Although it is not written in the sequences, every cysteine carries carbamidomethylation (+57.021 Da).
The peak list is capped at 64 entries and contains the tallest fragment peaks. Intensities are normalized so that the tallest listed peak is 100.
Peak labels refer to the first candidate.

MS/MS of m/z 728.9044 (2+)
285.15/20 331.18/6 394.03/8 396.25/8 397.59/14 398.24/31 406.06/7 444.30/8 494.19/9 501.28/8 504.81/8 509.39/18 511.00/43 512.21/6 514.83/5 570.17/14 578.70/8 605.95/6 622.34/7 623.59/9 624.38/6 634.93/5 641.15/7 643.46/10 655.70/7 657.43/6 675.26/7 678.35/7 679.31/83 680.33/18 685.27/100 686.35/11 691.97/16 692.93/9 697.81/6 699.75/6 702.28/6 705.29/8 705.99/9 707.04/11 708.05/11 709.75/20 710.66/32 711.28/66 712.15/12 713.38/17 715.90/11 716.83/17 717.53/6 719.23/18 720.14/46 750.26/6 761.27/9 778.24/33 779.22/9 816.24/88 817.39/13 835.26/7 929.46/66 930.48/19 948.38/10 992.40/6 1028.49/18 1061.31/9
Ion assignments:
396.25  y3
514.83  y9++
578.70  y10++
622.34  y5
641.15  b6
643.46  y11++
679.31  y6
680.33  y6 M+1
720.14  precursor-H2O++
750.26  a7
761.27  b7-NH3
778.24  b7
779.22  b7 M+1
816.24  y7
817.39  y7 M+1
835.26  b8
929.46  y8
930.48  y8 M+1
948.38  b9
1028.49  y9
What it could be:
1. GNEQVLHGLLNTR[+6.0201] 99%
Modifications: a heavy SILAC label on R13 | Molecular formula: C55[13C]6H103N21O20 | Monoisotopic mass: 1455.7890 Da | Precursor error: +3.6 ppm | Explained intensity: 42% | Cleavages seen: 9 of 12 | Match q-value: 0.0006 | Protein match: Nesprin-2 (Syne2, Q6ZWQ0) | Residues: 1200-1212 | Measured neutral mass: 1455.794 Da

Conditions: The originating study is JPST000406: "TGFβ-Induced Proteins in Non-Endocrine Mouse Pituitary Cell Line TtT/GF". Sample: Mus musculus. Sample conditions: strain: TtT/GF; material: cultured cells; silac mix: vehicle (light) and SB431542 TGFβ receptor I inhibitor (heavy); fraction: fraction 16. The proteins underwent trypsin digestion. The mass spectrometer was LTQ Orbitrap. MS2 resolution: low (0.5 m/z tolerance).